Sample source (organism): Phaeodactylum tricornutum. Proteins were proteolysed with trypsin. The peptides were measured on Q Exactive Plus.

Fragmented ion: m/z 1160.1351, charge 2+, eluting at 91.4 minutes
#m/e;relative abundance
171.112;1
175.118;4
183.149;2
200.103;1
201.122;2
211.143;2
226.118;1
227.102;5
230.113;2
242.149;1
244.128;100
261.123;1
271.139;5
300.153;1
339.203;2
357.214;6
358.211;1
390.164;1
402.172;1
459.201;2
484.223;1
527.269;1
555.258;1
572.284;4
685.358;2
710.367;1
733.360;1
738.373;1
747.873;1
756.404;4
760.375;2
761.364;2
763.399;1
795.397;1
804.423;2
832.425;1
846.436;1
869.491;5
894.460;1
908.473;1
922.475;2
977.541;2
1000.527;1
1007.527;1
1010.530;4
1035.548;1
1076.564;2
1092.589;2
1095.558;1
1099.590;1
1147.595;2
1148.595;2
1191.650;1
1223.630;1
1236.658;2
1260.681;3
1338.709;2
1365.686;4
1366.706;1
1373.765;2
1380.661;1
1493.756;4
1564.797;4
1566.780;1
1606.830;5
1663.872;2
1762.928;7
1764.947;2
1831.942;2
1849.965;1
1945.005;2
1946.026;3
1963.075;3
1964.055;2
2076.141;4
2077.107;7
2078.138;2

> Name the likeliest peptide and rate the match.
AAQMGILALMVHEQLGVSLLPQ (very strong)

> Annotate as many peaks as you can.
GI internal = 171.11; LP-CO internal = 183.15; AQ internal = 200.10; SL internal = 201.12; LP internal = 211.14; y2-H2O = 226.12; y2-NH3 = 227.10; QL internal = 242.15; y2 = 244.13; b3 = 271.14; y3-H2O = 339.20; y3 = 357.21; b5 = 459.20; b6-NH3 = 555.26; b6 = 572.28; b7 = 685.36; b14-H2O^2+ = 738.37; b8 = 756.40; b15-NH3^2+ = 795.40; b16^2+ = 832.43; b9 = 869.49; b10 = 1000.53; b11 = 1099.59; b12 = 1236.66; b13 = 1365.69; b14 = 1493.76; b15 = 1606.83; b16 = 1663.87; b17 = 1762.93; b18-H2O = 1831.94; b18 = 1849.97; b19-H2O = 1945.01; b19-NH3 = 1946.03; b20 = 2076.14

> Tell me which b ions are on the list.
b3, b5, b6, b7, b8, b9, b10, b11, b12, b13, b14, b15, b16, b17, b18 and b20.

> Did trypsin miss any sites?
Missed sites: 0.